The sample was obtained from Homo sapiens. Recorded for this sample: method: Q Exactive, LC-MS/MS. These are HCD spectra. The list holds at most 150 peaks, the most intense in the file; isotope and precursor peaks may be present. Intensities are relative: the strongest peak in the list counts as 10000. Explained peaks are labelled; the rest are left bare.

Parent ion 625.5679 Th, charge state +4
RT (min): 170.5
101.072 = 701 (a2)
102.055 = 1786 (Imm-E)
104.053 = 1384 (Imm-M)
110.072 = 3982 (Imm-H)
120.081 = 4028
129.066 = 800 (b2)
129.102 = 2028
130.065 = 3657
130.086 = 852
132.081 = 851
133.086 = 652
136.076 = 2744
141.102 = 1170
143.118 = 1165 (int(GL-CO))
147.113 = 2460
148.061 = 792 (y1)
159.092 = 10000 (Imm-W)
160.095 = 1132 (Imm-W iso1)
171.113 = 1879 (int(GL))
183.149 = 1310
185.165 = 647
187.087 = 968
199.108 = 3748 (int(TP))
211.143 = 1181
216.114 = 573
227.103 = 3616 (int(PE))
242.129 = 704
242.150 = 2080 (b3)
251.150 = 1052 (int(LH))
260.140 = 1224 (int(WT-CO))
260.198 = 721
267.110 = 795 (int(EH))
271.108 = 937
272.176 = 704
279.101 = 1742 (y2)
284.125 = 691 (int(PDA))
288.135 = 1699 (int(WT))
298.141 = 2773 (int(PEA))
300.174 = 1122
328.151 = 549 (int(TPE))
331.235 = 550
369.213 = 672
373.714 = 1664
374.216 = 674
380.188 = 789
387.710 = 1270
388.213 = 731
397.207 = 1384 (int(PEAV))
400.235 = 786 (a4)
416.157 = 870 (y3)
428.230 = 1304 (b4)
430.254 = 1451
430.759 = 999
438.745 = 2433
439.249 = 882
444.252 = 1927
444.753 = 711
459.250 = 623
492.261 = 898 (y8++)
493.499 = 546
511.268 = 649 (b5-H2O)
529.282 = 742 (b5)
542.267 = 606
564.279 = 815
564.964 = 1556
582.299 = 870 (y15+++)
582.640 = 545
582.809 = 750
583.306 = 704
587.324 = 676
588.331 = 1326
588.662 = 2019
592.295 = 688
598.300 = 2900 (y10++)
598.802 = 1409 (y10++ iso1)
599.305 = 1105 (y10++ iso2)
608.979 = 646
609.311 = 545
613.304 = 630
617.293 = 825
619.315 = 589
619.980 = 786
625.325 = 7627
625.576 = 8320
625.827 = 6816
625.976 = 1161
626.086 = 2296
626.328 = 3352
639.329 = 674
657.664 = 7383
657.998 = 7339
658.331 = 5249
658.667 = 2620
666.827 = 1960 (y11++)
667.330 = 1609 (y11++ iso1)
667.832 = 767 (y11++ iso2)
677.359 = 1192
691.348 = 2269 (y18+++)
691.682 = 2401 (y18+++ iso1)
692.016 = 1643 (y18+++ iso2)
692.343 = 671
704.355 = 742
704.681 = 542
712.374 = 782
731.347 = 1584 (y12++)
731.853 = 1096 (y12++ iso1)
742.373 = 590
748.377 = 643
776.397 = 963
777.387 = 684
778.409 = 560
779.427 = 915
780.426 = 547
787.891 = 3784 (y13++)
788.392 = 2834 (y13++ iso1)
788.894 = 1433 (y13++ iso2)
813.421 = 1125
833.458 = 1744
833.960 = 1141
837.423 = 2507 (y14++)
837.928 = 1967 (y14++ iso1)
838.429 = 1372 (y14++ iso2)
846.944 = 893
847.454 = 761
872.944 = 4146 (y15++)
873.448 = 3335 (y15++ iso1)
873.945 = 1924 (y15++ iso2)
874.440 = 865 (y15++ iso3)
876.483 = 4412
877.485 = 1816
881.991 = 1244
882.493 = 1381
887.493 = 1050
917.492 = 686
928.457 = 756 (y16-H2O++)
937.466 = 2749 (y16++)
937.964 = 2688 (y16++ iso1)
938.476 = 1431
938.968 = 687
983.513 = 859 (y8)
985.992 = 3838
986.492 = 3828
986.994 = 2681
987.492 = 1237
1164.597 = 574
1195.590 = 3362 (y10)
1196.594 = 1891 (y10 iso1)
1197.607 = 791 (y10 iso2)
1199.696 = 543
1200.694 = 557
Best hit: AGLWTPEAVIEHPDAVRQLHME [0.99]
Modifications: none
Mass error: +1.9 ppm
Share of listed intensity explained: 42%
Bond coverage: 15 of 21
From protein: S-methylmethionine--homocysteine S-methyltransferase BHMT2 (BHMT2, Q9H2M3)